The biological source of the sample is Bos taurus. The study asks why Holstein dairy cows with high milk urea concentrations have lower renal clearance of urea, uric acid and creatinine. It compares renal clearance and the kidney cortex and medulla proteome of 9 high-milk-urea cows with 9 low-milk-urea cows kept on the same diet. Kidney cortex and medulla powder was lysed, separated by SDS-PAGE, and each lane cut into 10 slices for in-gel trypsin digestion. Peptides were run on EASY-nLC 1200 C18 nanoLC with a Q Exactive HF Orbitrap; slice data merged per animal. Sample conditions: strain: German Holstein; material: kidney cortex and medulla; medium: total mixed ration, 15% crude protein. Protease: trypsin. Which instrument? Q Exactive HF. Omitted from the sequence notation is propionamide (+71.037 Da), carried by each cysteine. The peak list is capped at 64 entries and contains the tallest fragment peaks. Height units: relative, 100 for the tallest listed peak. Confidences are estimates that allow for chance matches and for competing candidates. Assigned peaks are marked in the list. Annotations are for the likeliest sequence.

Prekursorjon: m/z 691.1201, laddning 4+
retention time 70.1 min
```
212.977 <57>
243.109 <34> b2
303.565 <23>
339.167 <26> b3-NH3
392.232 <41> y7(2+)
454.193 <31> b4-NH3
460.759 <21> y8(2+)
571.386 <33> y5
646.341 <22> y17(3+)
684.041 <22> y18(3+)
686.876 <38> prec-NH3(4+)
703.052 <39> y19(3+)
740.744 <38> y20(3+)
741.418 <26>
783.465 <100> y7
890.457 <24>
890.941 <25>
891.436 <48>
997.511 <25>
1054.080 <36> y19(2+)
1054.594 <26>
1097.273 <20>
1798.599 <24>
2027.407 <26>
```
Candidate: QNLDALGIGTYHNIAFIHPDTPIIK
Estimated probability: 90%
Modified residues: none
Formula: C127H197N33O36
Theoretical neutral mass: 2760.4599 Da
Cleavages seen: 8 of 24
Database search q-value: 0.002
Protein match: Protein kinase AMP-activated non-catalytic subunit gamma 2 (PRKAG2, A0A3Q1MSS5)
Location: 422-446
Organism: Bos taurus
Observed mass: 2760.451 Da